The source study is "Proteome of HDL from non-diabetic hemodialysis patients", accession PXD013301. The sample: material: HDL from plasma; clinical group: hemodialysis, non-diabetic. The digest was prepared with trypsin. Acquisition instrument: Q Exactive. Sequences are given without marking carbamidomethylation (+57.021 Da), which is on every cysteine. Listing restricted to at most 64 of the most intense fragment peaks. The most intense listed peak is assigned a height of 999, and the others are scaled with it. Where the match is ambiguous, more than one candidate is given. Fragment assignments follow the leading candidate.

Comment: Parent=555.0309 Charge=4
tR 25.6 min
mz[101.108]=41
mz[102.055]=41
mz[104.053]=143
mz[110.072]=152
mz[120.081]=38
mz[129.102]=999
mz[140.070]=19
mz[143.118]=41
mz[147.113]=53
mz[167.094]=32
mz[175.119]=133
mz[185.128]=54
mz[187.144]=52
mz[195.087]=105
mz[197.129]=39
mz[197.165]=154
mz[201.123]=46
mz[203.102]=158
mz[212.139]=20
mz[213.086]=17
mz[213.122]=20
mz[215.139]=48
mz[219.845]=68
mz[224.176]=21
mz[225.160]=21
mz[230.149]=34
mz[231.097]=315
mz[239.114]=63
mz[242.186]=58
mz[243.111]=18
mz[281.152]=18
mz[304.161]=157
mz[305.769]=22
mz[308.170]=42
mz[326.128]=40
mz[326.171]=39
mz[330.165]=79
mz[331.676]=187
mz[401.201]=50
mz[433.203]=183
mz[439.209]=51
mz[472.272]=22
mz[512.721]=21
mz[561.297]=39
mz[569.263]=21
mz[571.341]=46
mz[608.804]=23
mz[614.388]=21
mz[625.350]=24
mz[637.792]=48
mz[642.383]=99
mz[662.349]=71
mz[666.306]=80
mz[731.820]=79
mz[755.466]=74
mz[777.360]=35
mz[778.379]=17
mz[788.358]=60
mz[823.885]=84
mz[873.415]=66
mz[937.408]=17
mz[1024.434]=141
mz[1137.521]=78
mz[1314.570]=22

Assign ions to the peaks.
a1 = 101.108, Imm-E = 102.055, Imm-M = 104.053, Imm-H = 110.072, internal-GH-28 = 167.094, y1 = 175.119, internal-AL = 185.128, internal-IT-28 = 187.144, internal-GH = 195.087, internal-IT-18 = 197.129, internal-LS = 201.123, internal-TE-28 = 203.102, internal-TK-18 = 212.139, internal-TE-18 = 213.086, internal-IT = 215.139, b2-18 = 224.176, b2-17 = 225.160, internal-TK = 230.149, internal-TE = 231.097, b2 = 242.186, y4^2+ = 281.152, y2 = 304.161, internal-GHL = 308.170, internal-MGH = 326.128, internal-TEV = 330.165, y5^2+ = 331.676, internal-TEVA = 401.201, y3 = 433.203, internal-LMGH = 439.209, b4 = 472.272, y8^2+ = 512.721, y4 = 561.297, y9^2+ = 569.263, b5 = 571.341, a6 = 614.388, b6-17 = 625.350, y10^2+ = 637.792, b6 = 642.383, y5 = 662.349, y11^2+ = 666.306, y12^2+ = 731.820, b7 = 755.466, b14^2+ = 778.379, y13^2+ = 788.358, y14^2+ = 823.885, y15^2+ = 873.415, y7 = 937.408, y8 = 1024.434, y9 = 1137.521, y11-17 = 1314.570

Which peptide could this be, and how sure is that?
KITEVALMGHLSCDTKEER
Certainty: 0.99

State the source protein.
Apolipoprotein B-100 (APOB, P04114), residues 1100 to 1118.

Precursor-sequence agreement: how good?
The computed m/z is 555.0305; the error is therefore +0.7 ppm.